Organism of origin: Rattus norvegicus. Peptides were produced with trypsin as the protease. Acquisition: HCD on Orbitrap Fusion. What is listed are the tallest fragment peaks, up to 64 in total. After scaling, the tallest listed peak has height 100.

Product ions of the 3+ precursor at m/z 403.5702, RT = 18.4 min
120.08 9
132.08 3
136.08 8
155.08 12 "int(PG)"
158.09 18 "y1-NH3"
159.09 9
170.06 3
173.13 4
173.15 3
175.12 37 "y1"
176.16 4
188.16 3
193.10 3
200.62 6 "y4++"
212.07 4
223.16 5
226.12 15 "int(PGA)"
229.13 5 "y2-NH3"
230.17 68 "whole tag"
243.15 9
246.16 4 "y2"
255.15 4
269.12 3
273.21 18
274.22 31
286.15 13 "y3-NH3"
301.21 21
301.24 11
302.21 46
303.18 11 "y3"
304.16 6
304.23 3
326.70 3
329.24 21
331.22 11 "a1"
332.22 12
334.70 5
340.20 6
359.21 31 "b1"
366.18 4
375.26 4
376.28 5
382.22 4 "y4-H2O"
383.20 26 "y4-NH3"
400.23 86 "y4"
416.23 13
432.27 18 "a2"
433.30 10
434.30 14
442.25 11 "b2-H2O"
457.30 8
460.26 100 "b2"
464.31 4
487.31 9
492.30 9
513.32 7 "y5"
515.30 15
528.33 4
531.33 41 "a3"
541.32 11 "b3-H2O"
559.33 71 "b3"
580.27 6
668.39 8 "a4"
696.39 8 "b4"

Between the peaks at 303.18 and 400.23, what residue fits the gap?
Difference 97.05, in line with proline (P) (residue mass 97.05).

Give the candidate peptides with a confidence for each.
1) (+229.16)-ETVHIPGAR (99%)

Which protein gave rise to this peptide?
HECT domain E3 ubiquitin protein ligase 4 (Hectd4, A0A8I5ZZM0), residues 1167 to 1175.

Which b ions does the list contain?
b1, b2, b3 and b4.

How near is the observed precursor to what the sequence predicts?
The theoretical value, m/z 403.5698, yields a relative error of +1.0 ppm.

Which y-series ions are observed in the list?
y1, y2, y3, y4 and y5.